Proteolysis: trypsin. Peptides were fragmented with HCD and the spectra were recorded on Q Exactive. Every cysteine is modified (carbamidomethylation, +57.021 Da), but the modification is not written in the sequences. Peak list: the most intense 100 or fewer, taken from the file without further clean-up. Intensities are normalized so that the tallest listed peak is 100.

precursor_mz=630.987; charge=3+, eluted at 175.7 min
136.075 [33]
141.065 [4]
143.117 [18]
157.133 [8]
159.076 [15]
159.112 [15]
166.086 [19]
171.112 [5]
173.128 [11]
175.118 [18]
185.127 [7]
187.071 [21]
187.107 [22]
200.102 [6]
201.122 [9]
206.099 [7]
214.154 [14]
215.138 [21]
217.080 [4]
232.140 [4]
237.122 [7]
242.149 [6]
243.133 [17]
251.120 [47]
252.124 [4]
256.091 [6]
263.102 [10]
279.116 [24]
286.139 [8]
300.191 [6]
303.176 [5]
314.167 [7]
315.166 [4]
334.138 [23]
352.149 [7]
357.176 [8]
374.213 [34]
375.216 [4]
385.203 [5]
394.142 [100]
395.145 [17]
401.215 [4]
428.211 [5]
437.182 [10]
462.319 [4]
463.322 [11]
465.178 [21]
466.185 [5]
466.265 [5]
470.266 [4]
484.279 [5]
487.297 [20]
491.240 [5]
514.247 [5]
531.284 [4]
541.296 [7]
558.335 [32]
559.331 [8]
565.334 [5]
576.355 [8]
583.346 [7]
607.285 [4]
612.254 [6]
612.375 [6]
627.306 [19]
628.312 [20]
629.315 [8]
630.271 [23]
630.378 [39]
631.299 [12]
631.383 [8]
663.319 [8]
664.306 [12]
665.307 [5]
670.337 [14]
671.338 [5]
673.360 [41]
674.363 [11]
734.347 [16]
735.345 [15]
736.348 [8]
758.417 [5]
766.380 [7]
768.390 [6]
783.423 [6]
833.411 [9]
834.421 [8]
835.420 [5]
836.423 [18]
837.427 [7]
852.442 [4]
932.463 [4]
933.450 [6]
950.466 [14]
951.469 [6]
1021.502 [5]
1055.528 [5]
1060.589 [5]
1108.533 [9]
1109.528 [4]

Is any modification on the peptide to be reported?
Yes, it is modified: formylation on K6.

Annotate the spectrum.
mz,ion
673.36,y6+
374.21,y3+
136.08,immonium Y
558.34,y5+
215.14,a2+
487.30,y4+
836.42,y7+
175.12,y1+
243.13,b2+
670.34,b6+
950.47,y8+
674.36,y6+ 13C
1108.53,y10+
357.18,internal AEK[Formyl]
837.43,y7+ 13C
314.17,b3+
951.47,y8+ 13C
783.42,b7+
514.25,b5+
1021.50,y9+
428.21,internal AAEK[Formyl]
303.18,y2+
385.20,b4+
1055.53,b10+
671.34,b6+ 13C
375.22,y3+ 13C
470.27,y4-NH3+
852.44,b8-H2O+
932.46,y8-H2O+
1109.53,y10+ 13C

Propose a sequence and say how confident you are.
LEAAEK[Formyl]LSANYDAIAQR (fairly confident)

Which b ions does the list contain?
b2, b3, b4, b5, b6, b7 and b10.